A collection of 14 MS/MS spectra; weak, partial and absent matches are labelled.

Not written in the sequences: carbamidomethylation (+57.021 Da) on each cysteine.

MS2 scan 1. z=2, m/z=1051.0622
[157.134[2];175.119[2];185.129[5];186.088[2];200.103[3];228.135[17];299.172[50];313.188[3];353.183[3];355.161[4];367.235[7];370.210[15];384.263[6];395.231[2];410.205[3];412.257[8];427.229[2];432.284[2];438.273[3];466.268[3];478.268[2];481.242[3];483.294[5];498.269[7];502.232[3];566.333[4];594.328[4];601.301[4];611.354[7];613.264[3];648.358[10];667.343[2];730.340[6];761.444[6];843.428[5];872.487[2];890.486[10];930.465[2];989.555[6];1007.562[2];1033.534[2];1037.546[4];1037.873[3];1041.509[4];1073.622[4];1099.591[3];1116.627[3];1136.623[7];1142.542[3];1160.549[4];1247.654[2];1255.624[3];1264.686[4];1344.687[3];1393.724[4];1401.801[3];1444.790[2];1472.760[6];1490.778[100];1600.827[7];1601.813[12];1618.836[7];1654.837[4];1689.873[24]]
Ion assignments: 432.284 is y4 | 648.358 is y6 +SE | 761.444 is y7 +I | 890.486 is y8 +E | 989.555 is y9 +V | 1136.623 is y10 +F | 1264.686 is y11 +Q | 1393.724 is y12 +E | 1490.778 is y13 +P | 1618.836 is y14 +Q | 1689.873 is y15 +A | 228.135 is b2 +LN | 299.172 is b3 +A | 412.257 is b4 +I | 483.294 is b5 +A | 611.354 is b6 +Q | 1247.654 is y11-NH3 | 1472.760 is y13-H2O | 1600.827 is y14-H2O | 1601.813 is y14-NH3 | 395.231 is b4-NH3 | 466.268 is b5-NH3 | 594.328 is b6-NH3 | 384.263 is a4 | 157.134 is int. AI-CO | 185.129 is int. AI | 186.088 is int. NA | 200.103 is int. AQ | 313.188 is int. IAQ | 355.161 is int. QPE | 370.210 is int. NAIA | 502.232 is int. PEQF | 601.301 is int. PEQFV | 730.340 is int. PEQFVE
Peptide: LNAIAQPEQFVEISETLAK (0.99)

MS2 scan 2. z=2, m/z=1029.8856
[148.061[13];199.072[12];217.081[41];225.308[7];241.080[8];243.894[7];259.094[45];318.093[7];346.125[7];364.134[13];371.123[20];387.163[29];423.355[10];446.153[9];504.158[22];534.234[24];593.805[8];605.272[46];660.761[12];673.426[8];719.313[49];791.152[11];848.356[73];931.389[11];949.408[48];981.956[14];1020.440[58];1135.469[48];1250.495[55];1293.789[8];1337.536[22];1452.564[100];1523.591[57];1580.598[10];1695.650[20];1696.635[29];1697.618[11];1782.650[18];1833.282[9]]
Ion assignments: 148.061 is y1 +E | 364.134 is y3 +SE | 387.163 is b3 +RDD | 534.234 is b4 +F | 605.272 is b5 +A | 719.313 is b6 +N | 848.356 is b7 +E | 949.408 is b8 +T | 1020.440 is b9 +A | 1135.469 is b10 +D | 1250.495 is b11 +D | 1337.536 is b12 +S | 1452.564 is b13 +D | 1523.591 is b14 +A | 1580.598 is b15 +G | 1695.650 is b16 +D | 1782.650 is b17 +S | 259.094 is y2-H2O | 346.125 is y3-H2O | 931.389 is b8-H2O | 660.761 is b12-NH3^2+ | 199.072 is int. SE-H2O | 217.081 is int. SE | 318.093 is int. DDS
Peptide: RDDFANETADDSDAGDSEE (0.99)

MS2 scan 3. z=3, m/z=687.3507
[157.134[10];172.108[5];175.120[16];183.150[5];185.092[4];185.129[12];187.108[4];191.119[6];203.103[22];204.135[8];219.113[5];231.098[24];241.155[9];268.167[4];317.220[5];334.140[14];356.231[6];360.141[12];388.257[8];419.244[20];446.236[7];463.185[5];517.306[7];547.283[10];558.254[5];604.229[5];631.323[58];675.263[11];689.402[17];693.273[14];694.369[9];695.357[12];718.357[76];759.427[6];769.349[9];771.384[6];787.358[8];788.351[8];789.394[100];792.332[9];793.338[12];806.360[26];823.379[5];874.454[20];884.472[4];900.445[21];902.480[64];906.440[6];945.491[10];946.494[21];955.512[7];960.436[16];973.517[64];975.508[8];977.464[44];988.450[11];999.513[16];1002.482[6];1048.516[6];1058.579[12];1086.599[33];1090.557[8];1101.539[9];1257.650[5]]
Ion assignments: 204.135 is y2 +GK | 317.220 is y3 +L | 388.257 is y4 +A | 759.427 is y7 +ELE | 874.454 is y8 +D | 945.491 is y9 +A | 1058.579 is y10 +L | 219.113 is b2 +FA | 334.140 is b3 +D | 792.332 is b8 | 1002.482 is b10 +PL | 187.108 is y2-NH3 | 191.119 is a2
Peptide: FADVACAGPLLADELEALGK (0.90)

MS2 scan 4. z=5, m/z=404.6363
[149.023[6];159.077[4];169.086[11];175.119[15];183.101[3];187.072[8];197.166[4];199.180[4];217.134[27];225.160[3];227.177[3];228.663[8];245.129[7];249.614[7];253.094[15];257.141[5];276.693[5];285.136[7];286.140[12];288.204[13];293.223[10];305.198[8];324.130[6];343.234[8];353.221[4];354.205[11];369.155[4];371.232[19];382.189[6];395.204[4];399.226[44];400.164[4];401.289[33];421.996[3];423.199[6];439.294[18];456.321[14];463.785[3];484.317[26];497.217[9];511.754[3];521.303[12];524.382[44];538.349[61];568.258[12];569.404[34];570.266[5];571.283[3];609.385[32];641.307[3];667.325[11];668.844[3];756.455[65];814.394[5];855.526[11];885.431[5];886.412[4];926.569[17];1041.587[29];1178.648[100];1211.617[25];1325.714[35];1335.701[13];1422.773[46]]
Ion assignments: 175.119 is y1 +R | 288.204 is y2 +I | 401.289 is y3 +L | 538.349 is y4 +H | 609.385 is y5 +A | 305.198 is y5^2+ | 756.455 is y6 +F | 855.526 is y7 +V | 926.569 is y8 +A | 463.785 is y8^2+ | 1041.587 is y9 +D | 521.303 is y9^2+ | 1178.648 is y10 +H | 1325.714 is y11 +F | 1422.773 is y12 +P | 371.232 is b3 +IKE | 484.317 is b4 +L | 225.160 is b2-NH3 | 353.221 is b3-H2O | 354.205 is b3-NH3 | 343.234 is a3 | 456.321 is a4 | 159.077 is int. DA-CO | 187.072 is int. DA | 199.180 is int. LI-CO | 217.134 is int. PF-CO | 227.177 is int. LI | 245.129 is int. PF | 253.094 is int. HD | 257.141 is int. FH-CO | 285.136 is int. FH | 286.140 is int. DAV | 324.130 is int. HDA | 382.189 is int. PFH | 400.164 is int. FHD | 423.199 is int. HDAV | 497.217 is int. PFHD | 568.258 is int. PFHDA | 667.325 is int. PFHDAV
Peptide: IKELIPFHDAVFAHLIR (0.99)

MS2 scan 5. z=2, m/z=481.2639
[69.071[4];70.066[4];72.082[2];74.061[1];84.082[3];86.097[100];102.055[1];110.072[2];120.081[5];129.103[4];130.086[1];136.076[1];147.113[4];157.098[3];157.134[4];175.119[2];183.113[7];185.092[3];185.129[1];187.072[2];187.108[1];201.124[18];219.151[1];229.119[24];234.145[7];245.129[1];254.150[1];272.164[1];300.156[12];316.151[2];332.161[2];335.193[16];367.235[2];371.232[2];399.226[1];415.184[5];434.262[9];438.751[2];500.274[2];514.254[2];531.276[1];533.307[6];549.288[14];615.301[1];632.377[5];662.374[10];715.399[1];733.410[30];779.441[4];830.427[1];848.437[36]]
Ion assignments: 147.113 is y1 +K | 234.145 is y2 +S | 335.193 is y3 +T | 434.262 is y4 +V | 549.288 is y5 +D | 662.374 is y6 +L | 733.410 is y7 +A | 848.437 is y8 +D | 229.119 is b2 +ID | 300.156 is b3 +A | 129.103 is y1-H2O | 130.086 is y1-NH3 | 531.276 is y5-H2O | 715.399 is y7-H2O | 830.427 is y8-H2O | 201.124 is a2 | 272.164 is a3 | 157.134 is int. AL-CO | 185.129 is int. AL | 187.072 is int. DA | 316.151 is int. DVT | 399.226 is int. ALDV | 415.184 is int. DALD | 72.082 is immonium V | 74.061 is immonium T | 84.082 is immonium K-NH3 | 86.097 is immonium L/I
Peptide: IDALDVTSK (0.99)

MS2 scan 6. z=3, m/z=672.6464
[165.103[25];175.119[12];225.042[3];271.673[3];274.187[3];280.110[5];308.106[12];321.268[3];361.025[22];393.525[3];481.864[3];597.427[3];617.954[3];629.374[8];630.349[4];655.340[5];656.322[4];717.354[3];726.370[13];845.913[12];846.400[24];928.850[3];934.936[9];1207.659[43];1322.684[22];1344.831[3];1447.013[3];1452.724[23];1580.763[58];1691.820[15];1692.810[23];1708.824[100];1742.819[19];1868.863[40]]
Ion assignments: 175.119 is y1 +R | 1207.659 is y10 | 1322.684 is y11 +D | 726.370 is y12^2+ +E | 1580.763 is y13 +E | 1708.824 is y14 +Q | 1868.863 is y15 +C | 934.936 is y15^2+ | 308.106 is b2 +FC | 717.354 is y12-H2O^2+ | 1691.820 is y14-NH3 | 845.913 is y14-H2O^2+ | 846.400 is y14-NH3^2+ | 280.110 is a2 | 1692.810 is y14-NH3 13C
Peptide: FCQEEDKATQRPYTSR (0.90)

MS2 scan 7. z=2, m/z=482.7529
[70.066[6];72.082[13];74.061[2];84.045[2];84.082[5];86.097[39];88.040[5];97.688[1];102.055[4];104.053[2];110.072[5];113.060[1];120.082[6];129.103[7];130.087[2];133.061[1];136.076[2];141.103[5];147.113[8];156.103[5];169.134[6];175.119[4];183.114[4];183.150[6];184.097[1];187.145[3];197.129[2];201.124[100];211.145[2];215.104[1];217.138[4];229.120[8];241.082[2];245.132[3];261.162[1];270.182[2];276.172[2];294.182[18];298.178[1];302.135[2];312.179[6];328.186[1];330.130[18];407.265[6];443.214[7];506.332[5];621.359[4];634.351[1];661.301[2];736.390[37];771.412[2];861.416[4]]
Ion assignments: 147.113 is y1 +K | 294.182 is y2 +F | 407.265 is y3 +L | 506.332 is y4 +V | 621.359 is y5 +D | 736.390 is y6 +D | 229.120 is b2 +DI | 129.103 is y1-H2O | 130.087 is y1-NH3 | 276.172 is y2-H2O | 88.040 is a1 | 201.124 is a2 | 215.104 is int. DV | 261.162 is int. LF | 328.186 is int. DVL | 330.130 is int. DDV | 443.214 is int. IDDV | 72.082 is immonium V | 84.082 is immonium K-NH3 | 86.097 is immonium L/I | 120.082 is immonium F
Peptide: DIDDVLFK (0.99)

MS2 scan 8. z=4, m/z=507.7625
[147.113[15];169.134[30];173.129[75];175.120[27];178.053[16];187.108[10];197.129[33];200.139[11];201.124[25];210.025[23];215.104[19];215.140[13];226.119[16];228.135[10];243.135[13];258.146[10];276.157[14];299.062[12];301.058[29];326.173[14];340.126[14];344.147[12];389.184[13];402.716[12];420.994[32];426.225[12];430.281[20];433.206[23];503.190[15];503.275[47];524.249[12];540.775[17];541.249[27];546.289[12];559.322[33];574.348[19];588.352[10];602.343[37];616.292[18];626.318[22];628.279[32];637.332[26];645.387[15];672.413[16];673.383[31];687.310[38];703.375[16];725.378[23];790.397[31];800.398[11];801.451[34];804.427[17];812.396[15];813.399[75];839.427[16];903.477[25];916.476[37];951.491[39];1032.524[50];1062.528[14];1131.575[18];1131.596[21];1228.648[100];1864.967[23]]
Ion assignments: 147.113 is y1 +K | 276.157 is y2 +E | 790.397 is y6 | 903.477 is y7 +I | 1032.524 is y8 +E | 1131.596 is y9 +V | 1228.648 is y10 +P | 1864.967 is y16 | 503.190 is b4 | 687.310 is b6 +IA | 800.398 is b7 +L | 258.146 is y2-H2O | 326.173 is int. PVE | 340.126 is int. SDH
Peptide: YSDHIALPVEIEKQEEK (0.99)

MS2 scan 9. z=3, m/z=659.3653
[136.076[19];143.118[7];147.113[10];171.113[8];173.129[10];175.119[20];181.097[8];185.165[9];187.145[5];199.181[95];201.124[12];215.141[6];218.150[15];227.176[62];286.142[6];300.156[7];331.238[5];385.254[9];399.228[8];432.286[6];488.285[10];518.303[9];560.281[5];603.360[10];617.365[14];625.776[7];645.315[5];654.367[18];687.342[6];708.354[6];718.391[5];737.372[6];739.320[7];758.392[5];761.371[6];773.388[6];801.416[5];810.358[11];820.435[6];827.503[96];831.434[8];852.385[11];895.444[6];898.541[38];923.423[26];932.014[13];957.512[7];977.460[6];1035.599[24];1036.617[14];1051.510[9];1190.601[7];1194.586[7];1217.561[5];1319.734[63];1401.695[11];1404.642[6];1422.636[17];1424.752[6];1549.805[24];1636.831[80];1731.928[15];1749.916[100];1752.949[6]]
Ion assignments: 147.113 is y1 +K | 218.150 is y2 +A | 331.238 is y3 +L | 432.286 is y4 +T | 827.503 is y8 | 898.541 is y9 +A | 1035.599 is y10 +H | 518.303 is y10^2+ | 603.360 is y12^2+ +GI | 718.391 is y14^2+ +DD | 1549.805 is y15 +N | 1636.831 is y16 +S | 1749.916 is y17 +L | 932.014 is y18^2+ +L | 227.176 is b2 +IL | 201.124 is y2-NH3 | 1731.928 is y17-H2O | 199.181 is a2 | 143.118 is int. GI-CO | 171.113 is int. GI | 187.145 is int. TL-CO | 215.141 is int. TL | 286.142 is int. DGI
Peptide: ILLSNDDGIHAPGIQTLAK (0.95)

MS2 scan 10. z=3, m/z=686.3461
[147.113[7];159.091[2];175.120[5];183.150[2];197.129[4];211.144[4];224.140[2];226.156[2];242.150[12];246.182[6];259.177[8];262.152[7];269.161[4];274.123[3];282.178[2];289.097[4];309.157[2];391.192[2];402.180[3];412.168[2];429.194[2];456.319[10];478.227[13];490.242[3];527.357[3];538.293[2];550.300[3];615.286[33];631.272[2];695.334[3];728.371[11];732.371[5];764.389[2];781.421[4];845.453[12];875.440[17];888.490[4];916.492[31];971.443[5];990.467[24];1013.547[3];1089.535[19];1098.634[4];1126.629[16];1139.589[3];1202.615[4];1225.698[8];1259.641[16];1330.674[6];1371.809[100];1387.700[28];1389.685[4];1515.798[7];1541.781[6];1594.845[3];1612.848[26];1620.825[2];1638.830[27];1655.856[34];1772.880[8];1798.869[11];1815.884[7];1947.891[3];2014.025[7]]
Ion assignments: 175.120 is y1 +R | 1655.856 is y15 | 1815.884 is y16 +C | 242.150 is b3 +GAL | 402.180 is b4 +C | 1541.781 is y14-NH3 | 1638.830 is y15-NH3 | 1798.869 is y16-NH3 | 224.140 is b3-H2O
Peptide: GALCPKGAGLLDYVHSENR (0.60)

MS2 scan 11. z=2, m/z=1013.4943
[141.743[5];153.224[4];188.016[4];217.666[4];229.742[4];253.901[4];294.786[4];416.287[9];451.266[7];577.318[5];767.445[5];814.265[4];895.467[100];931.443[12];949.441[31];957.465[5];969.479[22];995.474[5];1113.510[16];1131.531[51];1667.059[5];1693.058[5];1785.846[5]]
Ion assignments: 895.467 is y7 | 1131.531 is b10 | 1113.510 is b10-H2O
Peptide: [-17.0265]-QFPSVEAKNM[+15.9949]LLAFEM[+15.9949]R (0.60)

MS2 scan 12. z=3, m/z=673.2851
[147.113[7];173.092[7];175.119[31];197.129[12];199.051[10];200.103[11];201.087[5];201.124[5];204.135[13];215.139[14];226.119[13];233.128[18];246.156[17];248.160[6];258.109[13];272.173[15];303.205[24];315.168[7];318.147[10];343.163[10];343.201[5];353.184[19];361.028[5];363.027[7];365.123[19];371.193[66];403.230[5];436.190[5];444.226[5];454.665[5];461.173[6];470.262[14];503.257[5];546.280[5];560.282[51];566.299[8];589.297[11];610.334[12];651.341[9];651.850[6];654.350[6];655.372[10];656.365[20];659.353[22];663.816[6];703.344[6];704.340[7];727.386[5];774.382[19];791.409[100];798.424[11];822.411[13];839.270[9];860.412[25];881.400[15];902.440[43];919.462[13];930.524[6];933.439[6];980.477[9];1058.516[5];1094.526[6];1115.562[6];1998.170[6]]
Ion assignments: 147.113 is y1 +K | 403.230 is y4 +NAA | 566.299 is y5 +Y | 791.409 is y7 +PQ | 919.462 is y9 +GA | 839.270 is b6 | 201.124 is y2-NH3 | 774.382 is y7-NH3 | 902.440 is y9-NH3 | 226.119 is int. GAP | 318.147 is int. PYG
Peptide: YCHM[+15.9949]ACPYGAPQYNAAK (0.90)

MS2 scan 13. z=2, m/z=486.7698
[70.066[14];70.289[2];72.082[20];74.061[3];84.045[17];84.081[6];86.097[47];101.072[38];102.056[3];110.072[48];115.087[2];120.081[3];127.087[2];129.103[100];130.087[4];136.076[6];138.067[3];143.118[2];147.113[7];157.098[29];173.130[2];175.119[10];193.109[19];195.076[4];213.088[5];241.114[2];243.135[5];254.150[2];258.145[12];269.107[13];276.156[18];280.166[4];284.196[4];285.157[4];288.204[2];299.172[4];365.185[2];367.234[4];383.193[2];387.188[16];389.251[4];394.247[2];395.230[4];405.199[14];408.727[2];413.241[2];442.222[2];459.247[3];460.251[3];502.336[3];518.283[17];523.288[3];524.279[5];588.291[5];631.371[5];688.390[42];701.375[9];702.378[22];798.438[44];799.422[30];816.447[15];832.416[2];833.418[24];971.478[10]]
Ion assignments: 147.113 is y1 +K | 276.156 is y2 +E | 405.199 is y3 +E | 518.283 is y4 +L | 631.371 is y5 +L | 688.390 is y6 +G | 816.447 is y7 +Q | 408.727 is y7^2+ | 157.098 is b2 +GV | 285.157 is b3 +Q | 130.087 is y1-NH3 | 258.145 is y2-H2O | 387.188 is y3-H2O | 798.438 is y7-H2O | 799.422 is y7-NH3 | 129.103 is a2 | 243.135 is int. LE | 284.196 is int. GLL | 299.172 is int. QGL | 413.241 is int. GLLE | 72.082 is immonium V | 84.045 is immonium E-H2O | 84.081 is immonium K-NH3 | 86.097 is immonium L/I | 101.072 is immonium Q | 102.056 is immonium E
Peptide: GVQGLLEEK (0.99)

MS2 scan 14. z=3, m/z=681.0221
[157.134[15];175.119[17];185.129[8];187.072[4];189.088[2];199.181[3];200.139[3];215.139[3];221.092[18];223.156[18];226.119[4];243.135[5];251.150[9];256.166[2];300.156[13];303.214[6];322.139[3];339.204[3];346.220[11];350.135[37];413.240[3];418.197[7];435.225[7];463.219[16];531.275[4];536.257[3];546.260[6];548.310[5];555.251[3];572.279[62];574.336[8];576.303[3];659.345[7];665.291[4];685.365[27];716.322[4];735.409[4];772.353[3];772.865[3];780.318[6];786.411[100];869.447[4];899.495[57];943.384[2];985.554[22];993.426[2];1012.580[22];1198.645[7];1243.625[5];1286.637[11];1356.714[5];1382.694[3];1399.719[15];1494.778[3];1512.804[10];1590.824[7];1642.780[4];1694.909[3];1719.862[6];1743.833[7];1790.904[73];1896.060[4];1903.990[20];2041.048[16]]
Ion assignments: 175.119 is y1 +R | 985.554 is y8 | 1590.824 is y13 | 1719.862 is y14 +E | 1790.904 is y15 +A | 1903.990 is y16 +I | 251.150 is b2 +HI | 226.119 is b4^2+ +AE | 223.156 is a2 | 2041.048 is parent
Peptide: HIAETFLEDVREVNNVR (0.90)

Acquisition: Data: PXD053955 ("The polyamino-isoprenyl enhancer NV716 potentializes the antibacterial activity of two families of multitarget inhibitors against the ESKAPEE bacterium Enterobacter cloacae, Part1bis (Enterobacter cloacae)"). The sample originates from Enterobacter cloacae. Digestion enzyme: trypsin. Data acquired on Q Exactive Plus. Where isotope peaks gave a fragment's charge, it was converted to its singly charged m/z.